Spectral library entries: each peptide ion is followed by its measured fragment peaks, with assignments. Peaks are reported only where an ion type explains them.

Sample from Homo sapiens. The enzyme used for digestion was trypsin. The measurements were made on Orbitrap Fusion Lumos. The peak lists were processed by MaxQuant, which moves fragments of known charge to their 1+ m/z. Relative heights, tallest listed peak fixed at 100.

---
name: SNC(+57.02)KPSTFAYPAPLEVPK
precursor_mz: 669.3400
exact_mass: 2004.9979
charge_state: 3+
mz: [120.0807,129.1023,136.0756,141.1022,169.0968,169.1336,197.1285,202.0820,244.1653,289.1329,340.1865,362.1134,439.2545,490.2082,497.2271,504.2458,508.2780,607.3459,667.3091,682.4141,753.4521,775.3423,850.5040,922.4142,965.4568,975.4339,993.4468,1013.5676,1128.5153,1156.5105]
intensity: [6,3,21,4,4,3,2,2,4,2,3,2,7,2,3,2,7,16,3,35,7,2,100,3,3,3,33,11,3,10]
assignment: ["imm(F)","y1-H2O+","imm(Y)","int(PA-CO)","int(PA)","int(VP-CO)","int(VP)","b2+","y2+","int(C(+57.02)K)","int(PLE)","b3+","int(PLEV)","b4+","b9++","int(PSTFA)","int(PAPLE)","int(PAPLEV)","int(PSTFAY)","y6+","y7+","b7+","y8+","b8+","a9+","b9-H2O+","b9+","y9+","a10+","b10+"]
Estimated confidence: 0.99

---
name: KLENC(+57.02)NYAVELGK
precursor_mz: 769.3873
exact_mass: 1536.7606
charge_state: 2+
mz: [129.1021,147.1126,186.1233,204.1340,317.2183,428.2498,446.2614,497.2271,545.3296,546.7604,616.3671,760.3883,893.4727,922.4097,993.4453,1053.5085,1092.5142,1167.5452,1204.5354,1221.5569,1296.5898,1334.6390,1391.6609,1409.6733,1537.7682]
intensity: [5,1,1,5,5,1,4,1,1,1,2,1,1,1,4,1,5,4,1,9,6,5,2,5,100]
assignment: ["y1-H2O+","y1+","y2-H2O+","y2+","y3+","y4-H2O+","y4+","b8++","y5+","b9++","y6+","prec-H2O++","y8+","b7+","b8+","y9+","b9+","y10+","b10-NH3+","b10+","y11+","b11+","b12+","y12+","prec+"]
Estimated confidence: 0.99

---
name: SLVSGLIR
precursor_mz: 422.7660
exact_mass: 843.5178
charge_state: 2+
mz: [173.1284,175.1190,201.1233,401.2871,458.3093,545.3413,644.4096]
intensity: [69,21,50,45,15,87,100]
assignment: ["a2+","y1+","b2+","y3+","y4+","y5+","y6+"]
Estimated confidence: 0.99

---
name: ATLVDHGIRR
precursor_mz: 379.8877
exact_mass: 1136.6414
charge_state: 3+
mz: [110.0713,145.0971,155.0815,173.0920,175.1189,185.1647,187.1440,197.1284,213.1598,215.1390,253.0931,268.1658,308.1719,322.5266,368.2021,368.6978,417.7388,464.2731,474.2809,501.3260,621.3586,638.3848,736.3881,753.4116,835.4586,852.4805,948.5432,965.5656,1048.5986,1066.6130]
intensity: [6,13,3,9,10,7,10,3,2,3,1,4,2,1,2,4,4,3,5,5,11,100,4,21,8,56,9,76,7,22]
assignment: ["imm(H)","a2+","b2-H2O+","b2+","y1+","int(LV-CO)","int(TL-CO)","int(TL-H2O)","int(LV)","int(TL)","int(DH)","b3-H2O+","int(HGI)","y8+++","y6-H2O++","y6-NH3++","y7-H2O++","int(HGIR)","y8-H2O++","y4+","y5-NH3+","y5+","y6-NH3+","y6+","y7-NH3+","y7+","y8-NH3+","y8+","y9-H2O+","y9+"]
Estimated confidence: 0.99

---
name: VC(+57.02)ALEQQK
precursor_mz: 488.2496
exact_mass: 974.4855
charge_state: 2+
mz: [129.1023,130.0864,147.1128,185.1280,232.0752,232.1114,243.1346,258.1456,260.1066,275.1679,331.1440,385.2200,386.2032,532.2728,645.3569,699.3707,716.3947,859.4022,876.4255]
intensity: [14,3,12,3,4,8,3,3,20,3,7,3,4,13,31,2,100,3,72]
assignment: ["y1-H2O+","y1-NH3+","y1+","int(AL)","int(C(+57.02)A)","a2+","int(LE)","y2-NH3+","b2+","y2+","b3+","y3-H2O+","y3-NH3+","y4+","y5+","y6-NH3+","y6+","y7-NH3+","y7+"]
Estimated confidence: 0.99